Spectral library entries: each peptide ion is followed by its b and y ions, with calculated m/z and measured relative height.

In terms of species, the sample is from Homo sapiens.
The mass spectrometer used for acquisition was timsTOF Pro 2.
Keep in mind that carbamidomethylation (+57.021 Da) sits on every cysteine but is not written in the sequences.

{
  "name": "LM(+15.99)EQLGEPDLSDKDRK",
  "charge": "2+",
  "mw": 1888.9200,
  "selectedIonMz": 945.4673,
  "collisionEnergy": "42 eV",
  "Mz": [817.376, 303.214, 748.395, 518.228, 1073.559, 1259.623],
  "h": [100, 94, 85, 80, 62, 51],
  "annotation": ["b7", "y2", "y6", "b4", "y9", "y11"]
}

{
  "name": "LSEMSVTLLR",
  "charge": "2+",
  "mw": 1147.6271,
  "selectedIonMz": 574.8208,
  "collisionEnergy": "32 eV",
  "Mz": [401.287, 819.476, 688.435, 502.335, 601.403, 461.206, 1035.550, 948.518, 647.307],
  "h": [100, 99, 78, 65, 55, 54, 37, 36, 15],
  "annotation": ["y3", "y7", "y6", "y4", "y5", "b4", "y9", "y8", "b6"]
}

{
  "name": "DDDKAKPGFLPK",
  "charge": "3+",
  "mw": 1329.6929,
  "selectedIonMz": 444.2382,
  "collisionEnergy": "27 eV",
  "Mz": [329.700, 244.166, 544.275, 414.198, 673.315, 786.487, 561.340, 474.183, 429.266, 346.088, 658.392, 357.250, 545.220, 550.827, 857.524],
  "h": [100, 97, 89, 88, 82, 77, 65, 64, 57, 51, 45, 38, 35, 32, 20],
  "annotation": ["y6++", "y2", "b10++", "b8++", "b6", "y7", "y5", "b4", "y8++", "b3", "y6", "y3", "b5", "y10++", "y8"]
}

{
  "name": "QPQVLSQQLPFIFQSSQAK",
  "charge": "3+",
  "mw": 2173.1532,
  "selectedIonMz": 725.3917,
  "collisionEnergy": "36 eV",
  "Mz": [633.348, 566.330, 520.273, 576.806, 908.484, 909.479, 795.400, 781.420, 1022.563, 1152.605, 648.331],
  "h": [100, 70, 68, 59, 55, 52, 52, 50, 48, 47, 44],
  "annotation": ["y11++", "b5", "y5", "y10++", "y8", "b8", "y7", "b7", "b9", "y10", "y6"]
}

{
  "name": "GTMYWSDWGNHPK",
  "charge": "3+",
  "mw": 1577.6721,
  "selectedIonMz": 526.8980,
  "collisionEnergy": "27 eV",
  "Mz": [738.368, 563.757, 552.289, 710.809, 940.427, 495.267, 1126.506, 645.289, 639.260],
  "h": [100, 89, 85, 82, 76, 74, 50, 38, 9],
  "annotation": ["y6", "y9++", "y5", "y11++", "y8", "y4", "y9", "y10++", "b5"]
}

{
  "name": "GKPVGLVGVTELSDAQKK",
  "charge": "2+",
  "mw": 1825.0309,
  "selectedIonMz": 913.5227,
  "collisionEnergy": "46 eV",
  "Mz": [708.440, 651.419, 382.245, 589.330, 439.266, 807.509, 552.350, 474.303, 676.362, 1118.605, 1551.838, 1274.695, 1175.627, 1019.537, 1150.683, 789.446],
  "h": [100, 98, 74, 72, 68, 65, 50, 41, 40, 35, 32, 26, 25, 19, 11, 9],
  "annotation": ["b8", "b7", "b4", "y5", "b5", "b9", "b6", "y4", "y6", "y10", "b16", "y12", "y11", "y9", "b12", "y7"]
}

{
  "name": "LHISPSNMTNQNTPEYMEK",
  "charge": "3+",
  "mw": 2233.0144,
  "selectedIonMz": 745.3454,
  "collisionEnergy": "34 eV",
  "Mz": [451.266, 796.355, 364.234, 449.205, 570.255, 749.394, 407.196, 440.721, 677.801, 699.302, 548.266, 627.277, 548.319, 880.435, 612.296, 832.888, 1011.445, 719.841, 570.259, 1095.525, 251.150, 669.317, 981.482, 897.402, 1139.504, 892.385, 1253.547, 1223.584, 635.351, 398.681],
  "h": [100, 65, 46, 46, 46, 45, 43, 42, 41, 37, 37, 35, 33, 32, 31, 30, 29, 29, 28, 27, 26, 25, 21, 16, 16, 13, 12, 12, 6, 2],
  "annotation": ["b4", "y6", "b3", "y7++", "y9++", "b7", "y3", "b8++", "y11++", "y5", "b10++", "y10++", "b5", "b8", "b11++", "b15++", "y8", "b13++", "y4", "b10", "b2", "b12++", "b9", "y7", "y9", "y15++", "y10", "b11", "b6", "y6++"]
}